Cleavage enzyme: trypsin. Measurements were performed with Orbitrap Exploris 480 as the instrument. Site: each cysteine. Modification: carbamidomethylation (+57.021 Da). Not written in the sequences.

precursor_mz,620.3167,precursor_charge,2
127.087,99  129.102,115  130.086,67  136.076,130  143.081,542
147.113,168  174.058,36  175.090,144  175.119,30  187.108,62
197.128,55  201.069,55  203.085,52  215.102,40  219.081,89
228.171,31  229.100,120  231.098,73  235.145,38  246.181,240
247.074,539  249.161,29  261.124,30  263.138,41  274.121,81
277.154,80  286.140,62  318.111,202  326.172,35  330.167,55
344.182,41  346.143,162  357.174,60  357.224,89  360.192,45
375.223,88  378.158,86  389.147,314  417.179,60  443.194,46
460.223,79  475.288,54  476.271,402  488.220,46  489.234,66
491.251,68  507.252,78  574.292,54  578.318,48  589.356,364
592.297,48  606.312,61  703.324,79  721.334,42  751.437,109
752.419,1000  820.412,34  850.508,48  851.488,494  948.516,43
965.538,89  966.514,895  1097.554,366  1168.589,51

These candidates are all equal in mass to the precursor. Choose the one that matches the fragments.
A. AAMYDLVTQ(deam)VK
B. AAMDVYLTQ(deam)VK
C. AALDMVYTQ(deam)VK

The answer is B.

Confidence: near certain, 99%
What each peak is: {"129.102": "y_1-H2O", "130.086": "y_1-NH3", "136.076": "imm Y", "143.081": "b_2", "147.113": "y_1", "175.090": "int. AM-CO", "187.108": "int. DV-CO", "203.085": "int. AM", "215.102": "int. DV", "219.081": "int. MD-CO", "228.171": "y_2-H2O", "231.098": "int. TQ(deam)", "235.145": "int. VY-CO", "246.181": "y_2", "247.074": "int. MD", "249.161": "int. YL-CO", "263.138": "int. VY", "274.121": "b_3", "277.154": "int. YL", "318.111": "int. AMD", "326.172": "int. LTQ(deam)-H2O", "330.167": "int. TQ(deam)V", "344.182": "int. LTQ(deam)", "346.143": "int. MDV", "375.223": "y_3", "389.147": "b_4", "417.179": "int. AMDV", "460.223": "a_5", "476.271": "y_4", "488.220": "b_5", "491.251": "int. DVYL", "589.356": "y_5", "752.419": "y_6", "851.488": "y_7", "966.514": "y_8", "1097.554": "y_9", "1168.589": "y_10"}